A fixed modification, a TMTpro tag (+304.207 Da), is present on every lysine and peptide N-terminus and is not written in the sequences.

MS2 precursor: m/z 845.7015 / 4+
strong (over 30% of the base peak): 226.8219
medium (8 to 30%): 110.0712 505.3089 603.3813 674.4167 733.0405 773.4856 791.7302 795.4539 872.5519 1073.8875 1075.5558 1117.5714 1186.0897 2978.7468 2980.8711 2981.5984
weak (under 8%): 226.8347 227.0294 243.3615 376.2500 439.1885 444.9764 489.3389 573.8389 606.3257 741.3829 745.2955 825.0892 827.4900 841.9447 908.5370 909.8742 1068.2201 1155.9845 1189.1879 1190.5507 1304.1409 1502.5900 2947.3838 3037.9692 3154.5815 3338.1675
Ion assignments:
- y4, 795.4539
- y5 +L, 908.5370
- y16^2, 1117.5714
- y17^2 +H, 1186.0897
- b1 +A, 376.2500
- b3 +VQ, 603.3813
- b4 +A, 674.4167
- b5 +V, 773.4856
- b6 +V, 872.5519
- b7^2 +H, 505.3089
- b8^2 +H, 573.8389
- imm(H), 110.0712
Possible identities:
- AVQAVVHHNETADRAYELYLSEKQ (strong, 90%)
Modifications: only the fixed ones
Elemental formula: C137[13C]14H237N37[15N]4O46
Neutral mass: 3378.777 Da

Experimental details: The protein sample was treated with trypsin for digestion. What were the spectra measured on? Orbitrap Fusion Lumos.